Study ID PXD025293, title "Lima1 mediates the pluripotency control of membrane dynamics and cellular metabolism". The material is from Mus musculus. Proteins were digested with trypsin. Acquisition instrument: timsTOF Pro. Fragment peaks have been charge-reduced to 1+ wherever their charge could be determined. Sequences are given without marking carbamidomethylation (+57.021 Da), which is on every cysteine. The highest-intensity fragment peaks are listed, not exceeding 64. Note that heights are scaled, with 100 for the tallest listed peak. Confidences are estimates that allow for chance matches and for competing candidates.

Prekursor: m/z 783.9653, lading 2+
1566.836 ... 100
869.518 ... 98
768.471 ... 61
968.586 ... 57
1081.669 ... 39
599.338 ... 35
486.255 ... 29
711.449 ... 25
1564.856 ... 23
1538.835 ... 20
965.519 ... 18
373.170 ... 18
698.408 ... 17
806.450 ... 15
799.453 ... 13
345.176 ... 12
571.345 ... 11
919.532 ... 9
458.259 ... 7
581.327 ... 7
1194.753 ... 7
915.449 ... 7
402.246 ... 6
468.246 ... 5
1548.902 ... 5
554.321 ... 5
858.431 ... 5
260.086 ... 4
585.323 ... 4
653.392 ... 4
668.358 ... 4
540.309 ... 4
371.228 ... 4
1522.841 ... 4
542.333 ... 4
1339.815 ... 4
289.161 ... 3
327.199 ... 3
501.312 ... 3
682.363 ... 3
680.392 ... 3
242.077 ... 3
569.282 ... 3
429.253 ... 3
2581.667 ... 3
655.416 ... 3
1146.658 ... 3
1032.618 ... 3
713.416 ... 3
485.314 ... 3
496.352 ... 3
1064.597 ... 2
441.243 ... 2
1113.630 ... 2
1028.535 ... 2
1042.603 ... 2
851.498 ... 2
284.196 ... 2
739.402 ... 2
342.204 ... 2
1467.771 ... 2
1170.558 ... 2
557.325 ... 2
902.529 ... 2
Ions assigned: y2 +NR (289.161); y3 +I (402.246); y4 +V (501.312); y6 +PL (711.449); y7 +G (768.471); y8 +T (869.518); y9 +V (968.586); y10 +L (1081.669); y11 +L (1194.753); b3 +DSG (260.086); b4 +L (373.170); b5 +L (486.255); b6 +L (599.338); b7 +V (698.408); b8 +T (799.453); b3-H2O (242.077); b5-H2O (468.246); b6-H2O (581.327); b7-H2O (680.392); a4 (345.176); a5 (458.259); a6 (571.345); int. GLL (284.196); int. VIN (327.199); int. SGLL (371.228)
Possible identities: {"DSGLLLVTGPLVINR": "confident"}
Modifications: none; Molecular formula: C70H123N19O21; Calculated monoisotopic mass: 1565.9141 Da; Bonds covered: 10 of 14; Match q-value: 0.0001; Precursor neutral mass: 1565.916 Da; Peptide ends: one end was not made by the enzyme